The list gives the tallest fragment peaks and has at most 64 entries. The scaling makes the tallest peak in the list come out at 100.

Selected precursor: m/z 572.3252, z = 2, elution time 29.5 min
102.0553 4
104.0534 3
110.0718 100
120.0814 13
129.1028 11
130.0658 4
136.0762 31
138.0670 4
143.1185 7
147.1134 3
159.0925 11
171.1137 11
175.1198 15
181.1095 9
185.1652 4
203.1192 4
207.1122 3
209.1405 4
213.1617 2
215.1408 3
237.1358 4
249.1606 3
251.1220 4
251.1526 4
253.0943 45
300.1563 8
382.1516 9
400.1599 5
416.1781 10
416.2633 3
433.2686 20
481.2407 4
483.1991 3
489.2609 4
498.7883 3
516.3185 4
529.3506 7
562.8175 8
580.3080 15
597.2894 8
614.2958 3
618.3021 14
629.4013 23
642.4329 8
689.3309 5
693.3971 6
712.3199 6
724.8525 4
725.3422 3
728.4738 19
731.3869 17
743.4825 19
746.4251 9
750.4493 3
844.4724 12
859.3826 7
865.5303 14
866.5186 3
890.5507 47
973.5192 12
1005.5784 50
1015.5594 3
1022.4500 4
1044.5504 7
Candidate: FMHVLELVR
Assignment confidence: 0.95
Other contenders: nothing close
Modifications: none | Elemental formula: C53H86N14O12S | Calculated mass: 1142.6270 Da | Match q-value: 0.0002 | Source protein: UDP-N-acetylglucosamine 1-carboxyvinyltransferase (murA, Q726D3) | Measured neutral mass: 1142.636 Da | Order not shown by the fragments: E6-V8
Assignments:
102.0553 4 immonium E
104.0534 3 immonium M
110.0718 100 immonium H
120.0814 13 immonium F
129.1028 11 ?
130.0658 4 ?
136.0762 31 ?
138.0670 4 ?
143.1185 7 ?
147.1134 3 ?
159.0925 11 ?
171.1137 11 ?
175.1198 15 y1
181.1095 9 ?
185.1652 4 ?
203.1192 4 ?
207.1122 3 ?
209.1405 4 ?
213.1617 2 ?
215.1408 3 ?
237.1358 4 ?
249.1606 3 ?
251.1220 4 a2
251.1526 4 ?
253.0943 45 ?
300.1563 8 ?
382.1516 9 ?
400.1599 5 ?
416.1781 10 b3
416.2633 3 ?
433.2686 20 y7++
481.2407 4 ?
483.1991 3 ?
489.2609 4 ?
498.7883 3 y8++
516.3185 4 y4
529.3506 7 ?
562.8175 8 ?
580.3080 15 ?
597.2894 8 ?
614.2958 3 ?
618.3021 14 ?
629.4013 23 y5
642.4329 8 ?
689.3309 5 ?
693.3971 6 ?
712.3199 6 ?
724.8525 4 ?
725.3422 3 ?
728.4738 19 y6
731.3869 17 ?
743.4825 19 ?
746.4251 9 ?
750.4493 3 ?
844.4724 12 ?
859.3826 7 ?
865.5303 14 y7
866.5186 3 ?
890.5507 47 ?
973.5192 12 ?
1005.5784 50 ?
1015.5594 3 ?
1022.4500 4 ?
1044.5504 7 ?
Likely also present: HLTEVLYFDYGTEK, charge 3, m/z 572.29; its peaks: 147.1134 [y1] | 251.1526 [b2] | 481.2407 [b4] | 580.3080 [b5] | 597.2894 [y5] | 693.3971 [b6] | 712.3199 [y6] | 859.3826 [y7] | 1022.4500 [y8]

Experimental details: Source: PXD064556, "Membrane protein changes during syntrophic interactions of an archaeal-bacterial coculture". Species in the dataset: Nitratidesulfovibrio vulgaris str. Hildenborough and Methanococcus maripaludis S2. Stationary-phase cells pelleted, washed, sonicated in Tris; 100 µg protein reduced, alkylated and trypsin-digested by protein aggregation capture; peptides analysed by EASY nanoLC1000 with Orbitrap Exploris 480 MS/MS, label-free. Experimental condition: material: whole cells; medium: CCMA medium, anaerobic, 37 °C; time: stationary phase. Protein digestion was performed with trypsin. Data were collected with HCD fragmentation on Orbitrap Exploris 480.